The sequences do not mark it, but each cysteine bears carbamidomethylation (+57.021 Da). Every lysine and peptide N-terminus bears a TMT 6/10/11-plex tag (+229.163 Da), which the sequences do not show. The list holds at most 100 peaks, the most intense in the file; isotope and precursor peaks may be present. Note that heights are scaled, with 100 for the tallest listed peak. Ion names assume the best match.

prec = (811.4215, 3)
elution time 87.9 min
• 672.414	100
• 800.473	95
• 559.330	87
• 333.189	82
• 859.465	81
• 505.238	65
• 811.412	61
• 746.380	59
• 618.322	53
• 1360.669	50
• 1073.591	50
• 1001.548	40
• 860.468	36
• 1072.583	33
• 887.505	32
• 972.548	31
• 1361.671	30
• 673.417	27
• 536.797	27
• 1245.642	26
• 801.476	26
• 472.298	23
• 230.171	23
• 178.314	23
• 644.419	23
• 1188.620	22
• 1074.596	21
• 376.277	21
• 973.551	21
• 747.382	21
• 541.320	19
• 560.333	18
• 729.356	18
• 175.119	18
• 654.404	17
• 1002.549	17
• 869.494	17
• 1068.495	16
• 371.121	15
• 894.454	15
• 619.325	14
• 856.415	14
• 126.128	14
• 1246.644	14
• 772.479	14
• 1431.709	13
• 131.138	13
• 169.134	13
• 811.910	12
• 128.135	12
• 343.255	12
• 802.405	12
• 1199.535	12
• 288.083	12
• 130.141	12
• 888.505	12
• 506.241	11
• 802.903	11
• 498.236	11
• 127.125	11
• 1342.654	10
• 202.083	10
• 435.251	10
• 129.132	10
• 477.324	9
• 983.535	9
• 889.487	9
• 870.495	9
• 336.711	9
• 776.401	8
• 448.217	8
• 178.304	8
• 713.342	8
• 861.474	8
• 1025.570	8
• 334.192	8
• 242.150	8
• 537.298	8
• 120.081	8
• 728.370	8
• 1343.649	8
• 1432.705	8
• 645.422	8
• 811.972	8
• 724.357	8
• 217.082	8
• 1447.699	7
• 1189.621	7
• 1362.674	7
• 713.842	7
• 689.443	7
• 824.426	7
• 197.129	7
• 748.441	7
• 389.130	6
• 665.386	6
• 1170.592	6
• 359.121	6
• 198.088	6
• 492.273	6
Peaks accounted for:
175.119,y1 +R
333.189,y3 +GT
448.217,y4 +D
505.238,y5 +G
618.322,y6 +L
746.380,y7 +Q
859.465,y8 +L
972.548,y9 +L
1073.591,y10 +T
1188.620,y11 +D
1245.642,y12 +G
1360.669,y13 +N[Deamidated]
1431.709,y14 +A
343.255,b1 +L
472.298,b2 +E
559.330,b3 +S
672.414,b4 +I
800.473,b5 +Q
887.505,b6 +S
1001.548,b7 +N
1072.583,b8 +A
728.370,y7-H2O
729.356,y7-NH3
541.320,b3-H2O
654.404,b4-H2O
869.494,b6-H2O
983.535,b7-H2O
1170.592,b9-NH3
644.419,a4
772.479,a5
973.551,a7
202.083,SN internal
217.082,ES internal
242.150,IQ internal
288.083,N[Deamidated]GD internal
359.121,AN[Deamidated]GD internal
389.130,N[Deamidated]GDT internal
230.171,whole tag
126.128,reporter
127.125,reporter
128.135,reporter
129.132,reporter
130.141,reporter
131.138,reporter
334.192,y3 iso1
506.241,y5 iso1
560.333,b3 iso1
619.325,y6 iso1
645.422,a4 iso1
673.417,b4 iso1
747.382,y7 iso1
801.476,b5 iso1
860.468,y8 iso1
861.474,y8 iso2
870.495,b6-H2O iso1
888.505,b6 iso1
1002.549,b7 iso1
1074.596,y10 iso1
1189.621,y11 iso1
1246.644,y12 iso1
1361.671,y13 iso1
1362.674,y13 iso2
1432.705,y14 iso1
Likeliest peptide: LESIQSNAN[Deamidated]GDTLLQLGDGTR - high
Formula: C98[13C]4H171N28[15N]O39 | Bonds covered: 19 of 20 | Neutral mass: 2431.243 Da

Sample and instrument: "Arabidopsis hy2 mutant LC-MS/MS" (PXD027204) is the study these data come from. Species of origin: Arabidopsis thaliana. Conditions of this sample: strain: Col-4; material: seedlings; genotype: wild type; medium: half-strength Murashige and Skoog, 1% sucrose, agar; fraction: 5. Digest: trypsin. Instrument = Orbitrap Fusion Lumos; fragmentation = HCD.